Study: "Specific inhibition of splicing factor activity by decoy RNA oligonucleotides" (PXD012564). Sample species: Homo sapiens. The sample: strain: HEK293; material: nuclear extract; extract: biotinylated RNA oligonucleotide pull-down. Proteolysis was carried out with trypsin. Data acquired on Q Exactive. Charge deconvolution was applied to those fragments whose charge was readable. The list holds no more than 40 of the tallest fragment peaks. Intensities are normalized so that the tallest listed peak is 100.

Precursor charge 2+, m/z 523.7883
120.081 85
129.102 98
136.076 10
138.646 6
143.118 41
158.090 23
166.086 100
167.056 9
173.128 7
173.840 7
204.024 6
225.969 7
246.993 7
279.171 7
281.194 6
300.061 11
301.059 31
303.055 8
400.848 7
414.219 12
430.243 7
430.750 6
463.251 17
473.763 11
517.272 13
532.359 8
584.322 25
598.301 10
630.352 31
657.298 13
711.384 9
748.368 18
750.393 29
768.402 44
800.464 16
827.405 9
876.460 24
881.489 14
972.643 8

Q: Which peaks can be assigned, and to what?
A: F immonium 120.081; a2 143.118; y1 166.086; y2 279.171; b3-H2O 281.194; internal KPGM 414.219; y4 463.251; b6 584.322; y7 748.368; b8-H2O 750.393; b8 768.402; y8 876.460; b9 881.489

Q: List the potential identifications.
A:
1. GIKPGMPSIF | confident, 99%